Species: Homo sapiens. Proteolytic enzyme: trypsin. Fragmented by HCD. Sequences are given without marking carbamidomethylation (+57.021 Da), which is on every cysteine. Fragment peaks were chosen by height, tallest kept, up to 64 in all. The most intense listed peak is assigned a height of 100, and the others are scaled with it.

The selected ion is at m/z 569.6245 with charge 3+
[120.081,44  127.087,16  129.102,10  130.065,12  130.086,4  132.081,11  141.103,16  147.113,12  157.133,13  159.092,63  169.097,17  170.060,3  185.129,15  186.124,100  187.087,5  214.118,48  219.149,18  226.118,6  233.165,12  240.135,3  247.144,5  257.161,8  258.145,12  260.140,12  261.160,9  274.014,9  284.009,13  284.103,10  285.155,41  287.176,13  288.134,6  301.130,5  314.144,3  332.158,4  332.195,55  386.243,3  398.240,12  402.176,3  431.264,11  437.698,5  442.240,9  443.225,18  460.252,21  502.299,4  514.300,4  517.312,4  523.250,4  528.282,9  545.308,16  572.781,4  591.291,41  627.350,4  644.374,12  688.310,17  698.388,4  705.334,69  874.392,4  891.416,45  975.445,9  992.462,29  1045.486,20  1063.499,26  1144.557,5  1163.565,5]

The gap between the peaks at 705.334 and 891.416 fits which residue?
The distance between the peaks is 186.082, which fits the residue mass of tryptophan (W), 186.079.

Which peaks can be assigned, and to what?
* 147.113 = y1
* 332.195 = y3
* 460.252 = y4
* 591.291 = y5
* 705.334 = y6
* 891.416 = y7
* 992.462 = y8
* 1063.499 = y9
* 214.118 = b2
* 285.155 = b3
* 398.240 = b4
* 545.308 = b5
* 644.374 = b6
* 129.102 = y1-H2O
* 130.086 = y1-NH3
* 258.145 = y2-NH3
* 442.240 = y4-H2O
* 443.225 = y4-NH3
* 688.310 = y6-NH3
* 874.392 = y7-NH3
* 437.698 = y7-NH3++
* 1045.486 = y9-H2O
* 523.250 = y9-H2O++
* 1144.557 = y10-H2O
* 572.781 = y10-H2O++
* 528.282 = b5-NH3
* 627.350 = b6-NH3
* 698.388 = b7-NH3
* 186.124 = a2
* 257.161 = a3
* 517.312 = a5
* 157.133 = internal AL-CO
* 185.129 = internal AL
* 219.149 = internal FV-CO
* 233.165 = internal LF-CO
* 247.144 = internal FV
* 260.140 = internal TW-CO
* 261.160 = internal LF
* 288.134 = internal TW
* 301.130 = internal WN
* 314.144 = internal QGQ
* 402.176 = internal TWN
* 431.264 = internal VALF
* 120.081 = immonium F
* 159.092 = immonium W

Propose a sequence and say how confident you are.
NVALFVATWNMQGQK (90%)

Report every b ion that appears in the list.
b2, b3, b4, b5 and b6.

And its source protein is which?
Phosphatidylinositol polyphosphate 5-phosphatase type IV (INPP5E, Q9NRR6), residues 298 to 312.

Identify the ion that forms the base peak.
m/z 186.124 corresponds to a2, i.e. the first 2 residues (NV), charge 1+, minus CO.

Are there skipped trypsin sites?
No missed sites.